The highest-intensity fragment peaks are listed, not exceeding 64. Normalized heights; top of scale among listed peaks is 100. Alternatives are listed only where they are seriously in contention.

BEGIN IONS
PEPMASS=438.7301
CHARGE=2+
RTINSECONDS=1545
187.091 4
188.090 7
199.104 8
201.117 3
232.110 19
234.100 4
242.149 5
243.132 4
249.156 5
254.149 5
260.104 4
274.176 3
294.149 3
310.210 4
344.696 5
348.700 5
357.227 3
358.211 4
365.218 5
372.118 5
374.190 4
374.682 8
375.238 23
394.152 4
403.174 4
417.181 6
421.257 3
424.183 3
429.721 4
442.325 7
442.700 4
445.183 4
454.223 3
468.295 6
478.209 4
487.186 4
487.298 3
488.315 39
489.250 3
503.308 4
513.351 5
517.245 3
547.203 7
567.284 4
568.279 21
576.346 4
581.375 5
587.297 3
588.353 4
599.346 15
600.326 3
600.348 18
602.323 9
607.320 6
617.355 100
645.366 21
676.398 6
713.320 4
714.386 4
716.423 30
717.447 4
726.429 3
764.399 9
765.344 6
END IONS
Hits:
#1 C(+57.02)VEILSR [0.98]
Mods: carbamidomethylation on C1; Chemical formula: C36H65N11O12S; Theoretical neutral mass: 875.4535 Da; Precursor error: -8.9 ppm; Bond coverage: 3 of 6; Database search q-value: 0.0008; Precursor neutral mass: 875.446 Da
Fragment annotation: 488.315 y4+; 617.355 y5+; 716.423 y6+; 260.104 b2+; 599.346 y5-H2O+; 600.326 y5-NH3+; 232.110 a2+; 429.721 precursor-H2O++; 243.132 EI internal

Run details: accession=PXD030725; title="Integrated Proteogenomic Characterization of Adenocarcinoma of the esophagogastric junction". Species sampled: Homo sapiens. Experimental condition: material: esophagogastric junction tissue. Proteolysis was carried out with trypsin. The data come from autoflex.